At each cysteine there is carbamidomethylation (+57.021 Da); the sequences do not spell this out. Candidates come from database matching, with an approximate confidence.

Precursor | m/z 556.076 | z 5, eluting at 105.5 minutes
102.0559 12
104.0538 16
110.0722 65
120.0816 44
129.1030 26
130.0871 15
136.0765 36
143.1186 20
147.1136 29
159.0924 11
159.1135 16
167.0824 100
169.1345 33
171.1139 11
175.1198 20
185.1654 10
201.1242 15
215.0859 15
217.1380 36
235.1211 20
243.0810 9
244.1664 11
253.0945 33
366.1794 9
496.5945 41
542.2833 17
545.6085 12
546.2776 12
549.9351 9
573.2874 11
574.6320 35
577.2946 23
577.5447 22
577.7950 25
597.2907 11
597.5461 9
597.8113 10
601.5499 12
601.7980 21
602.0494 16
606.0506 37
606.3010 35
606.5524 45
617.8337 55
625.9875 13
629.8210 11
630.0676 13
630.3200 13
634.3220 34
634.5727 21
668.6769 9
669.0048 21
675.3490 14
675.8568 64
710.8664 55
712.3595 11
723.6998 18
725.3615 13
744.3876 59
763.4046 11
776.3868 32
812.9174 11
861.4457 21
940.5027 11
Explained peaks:
175.12 y(1) +R
597.81 y(9)++
675.86 y(11)++ +GV
744.39 y(12)++ +H
496.59 y(12)+++
812.92 y(13)++ +H
542.28 y(13)+++
861.45 y(14)++ +P
574.63 y(14)+++
723.70 y(18)+++
243.08 b(2) +(pyro)-QM
215.09 a(2)
366.18 internal LDH
102.06 E immonium
104.05 M immonium
110.07 H immonium
120.08 F immonium
136.08 Y immonium
Suggested sequence: (pyro)-QMLDHFQATPHHGVYSREEELLR [0.90]
PTMs: cyclisation to pyroglutamate on the N-terminus
Molecular formula: C122H182N36O37S
Intensity explained: 33%
Bond coverage: 8 of 22
Source protein: Dipeptidyl peptidase 9 (DPP9, Q86TI2)
Protein positions: 107-129
Species: Homo sapiens
Measured neutral mass: 2775.344 Da

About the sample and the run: Species: Homo sapiens. Conditions of this sample: method: Q Exactive, LC-MS/MS. Proteins were digested with trypsin. Fragmentation was carried out by HCD.